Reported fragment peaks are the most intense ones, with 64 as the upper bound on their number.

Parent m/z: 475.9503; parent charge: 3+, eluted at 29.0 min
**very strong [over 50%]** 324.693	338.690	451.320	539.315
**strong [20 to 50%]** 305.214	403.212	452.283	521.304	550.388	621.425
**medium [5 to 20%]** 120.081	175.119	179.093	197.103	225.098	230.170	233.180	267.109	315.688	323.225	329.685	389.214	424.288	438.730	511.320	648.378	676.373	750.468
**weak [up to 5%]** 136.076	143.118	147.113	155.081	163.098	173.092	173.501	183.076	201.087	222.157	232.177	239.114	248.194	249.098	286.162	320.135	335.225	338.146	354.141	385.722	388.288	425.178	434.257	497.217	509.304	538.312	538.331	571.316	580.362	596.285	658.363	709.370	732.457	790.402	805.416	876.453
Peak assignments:
ion	m/z
y(1) +K(tmtpro)	451.32
y(2) +V	550.39
y(3) +A	621.43
y(4) +E	750.47
b(1) +(tmtpro)-E	434.26
y(4)-H2O	732.46
cleaved tag	305.21
Peptide: (tmtpro)-EEIEAVK(tmtpro) [about even]; alternatively (tmtpro)-EELEAVK(tmtpro) [about even]
These differ only by I and L, which have the same mass.
Measured neutral mass: 1424.829 Da

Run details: Sample organism: Rattus norvegicus. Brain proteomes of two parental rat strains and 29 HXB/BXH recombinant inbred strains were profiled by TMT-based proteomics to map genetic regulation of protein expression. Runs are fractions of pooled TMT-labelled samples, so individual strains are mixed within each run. Recorded for this sample: material: whole brain. The protein sample was treated with trypsin for digestion. MS/MS on Orbitrap Fusion, fragmentation by HCD.